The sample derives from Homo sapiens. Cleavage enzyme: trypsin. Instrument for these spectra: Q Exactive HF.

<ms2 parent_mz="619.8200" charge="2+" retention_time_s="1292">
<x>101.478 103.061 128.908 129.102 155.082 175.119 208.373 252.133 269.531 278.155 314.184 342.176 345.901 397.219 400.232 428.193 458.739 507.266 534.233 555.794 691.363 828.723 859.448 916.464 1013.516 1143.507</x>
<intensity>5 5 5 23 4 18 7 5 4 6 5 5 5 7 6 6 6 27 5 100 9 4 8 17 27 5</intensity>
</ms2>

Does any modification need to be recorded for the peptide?
No.

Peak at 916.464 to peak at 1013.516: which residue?
A gap of 97.052 fits proline (P), residue mass 97.053.

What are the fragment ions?
PG internal 155.08
y1 175.12
PPG internal 252.13
y3 400.23
y9++ 458.74
y10++ 507.27
y11++ 555.79
y6 691.36
y8 859.45
y9 916.46
y10 1013.52

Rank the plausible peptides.
GAPPGPAPGHPQR
How sure: 0.90
Could also be: n/a

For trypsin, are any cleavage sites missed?
No site was missed.